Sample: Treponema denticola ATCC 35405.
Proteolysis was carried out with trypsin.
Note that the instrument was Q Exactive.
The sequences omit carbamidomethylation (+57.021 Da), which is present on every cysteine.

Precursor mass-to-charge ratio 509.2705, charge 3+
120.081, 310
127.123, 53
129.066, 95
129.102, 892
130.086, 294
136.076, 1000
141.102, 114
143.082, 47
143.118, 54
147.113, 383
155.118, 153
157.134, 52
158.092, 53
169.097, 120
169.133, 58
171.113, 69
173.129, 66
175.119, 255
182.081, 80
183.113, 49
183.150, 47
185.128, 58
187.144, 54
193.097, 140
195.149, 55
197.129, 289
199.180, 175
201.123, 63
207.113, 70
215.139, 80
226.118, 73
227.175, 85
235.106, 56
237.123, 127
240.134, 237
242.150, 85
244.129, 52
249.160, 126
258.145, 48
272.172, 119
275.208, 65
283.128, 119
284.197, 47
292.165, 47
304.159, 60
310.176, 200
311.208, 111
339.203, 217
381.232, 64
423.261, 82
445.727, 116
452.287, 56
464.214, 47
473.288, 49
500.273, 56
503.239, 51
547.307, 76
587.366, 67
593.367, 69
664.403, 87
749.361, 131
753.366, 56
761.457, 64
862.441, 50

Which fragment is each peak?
{"147.11": "y1", "310.18": "y2", "423.26": "y3", "593.37": "y5", "664.40": "y6", "761.46": "y7", "381.23": "y7++", "464.21": "b4", "129.10": "y1-H2O", "130.09": "y1-NH3", "292.17": "y2-H2O", "193.10": "a2", "240.13": "int(PAA)", "242.15": "int(AAV)", "284.20": "int(AVI)", "339.20": "int(PAAV)", "452.29": "int(PAAVI)", "136.08": "Y immonium"}

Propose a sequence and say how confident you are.
  GYKDEATPAAVIYK 0.99

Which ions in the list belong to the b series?
b4.

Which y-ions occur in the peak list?
y1, y2, y3, y5, y6 and y7.

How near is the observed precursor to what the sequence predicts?
The expected m/z is 509.2681, making the error +4.8 ppm.